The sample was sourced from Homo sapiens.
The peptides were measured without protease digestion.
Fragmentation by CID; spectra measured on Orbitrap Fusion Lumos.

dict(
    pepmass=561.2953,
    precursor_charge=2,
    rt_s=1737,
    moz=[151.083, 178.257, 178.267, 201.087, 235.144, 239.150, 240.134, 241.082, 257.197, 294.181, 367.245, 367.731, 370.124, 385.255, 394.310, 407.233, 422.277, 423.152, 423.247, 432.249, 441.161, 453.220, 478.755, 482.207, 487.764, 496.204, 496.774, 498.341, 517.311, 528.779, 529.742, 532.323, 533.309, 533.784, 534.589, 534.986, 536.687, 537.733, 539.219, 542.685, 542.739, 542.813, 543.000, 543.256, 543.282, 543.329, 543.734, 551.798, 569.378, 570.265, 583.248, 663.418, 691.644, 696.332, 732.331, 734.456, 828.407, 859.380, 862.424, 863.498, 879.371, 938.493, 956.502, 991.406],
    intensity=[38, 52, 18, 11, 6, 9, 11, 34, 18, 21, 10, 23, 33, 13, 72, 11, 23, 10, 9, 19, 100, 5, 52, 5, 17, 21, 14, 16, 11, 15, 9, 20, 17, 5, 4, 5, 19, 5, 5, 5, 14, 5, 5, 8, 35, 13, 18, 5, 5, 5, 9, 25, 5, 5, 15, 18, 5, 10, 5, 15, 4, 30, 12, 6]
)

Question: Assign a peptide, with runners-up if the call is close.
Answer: EEEALQKKF
Estimated probability: 0.99

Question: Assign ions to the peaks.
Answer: int EA at 201.09, b2-H2O at 241.08, int KK at 257.20, y2 at 294.18, y6^2+ at 367.73, b3-H2O at 370.12, int QKK at 385.26, y3 at 422.28, y7-H2O^2+ at 423.25, y7^2+ at 432.25, b4-H2O at 441.16, b8^2+ at 478.76, y8-H2O^2+ at 487.76, y8^2+ at 496.77, int LQKK at 498.34, y4-H2O at 532.32, y4-NH3 at 533.31, y5 at 663.42, y6 at 734.46, b7 at 828.41, y7 at 863.50, b8-H2O at 938.49, b8 at 956.50

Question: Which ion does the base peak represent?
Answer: The peak at m/z 441.161 is b4-H2O: the first 4 residues (EEEA), charge 1+ after loss of water.

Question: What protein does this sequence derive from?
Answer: Negative elongation factor E (NELFE, P18615), residues 11 to 19.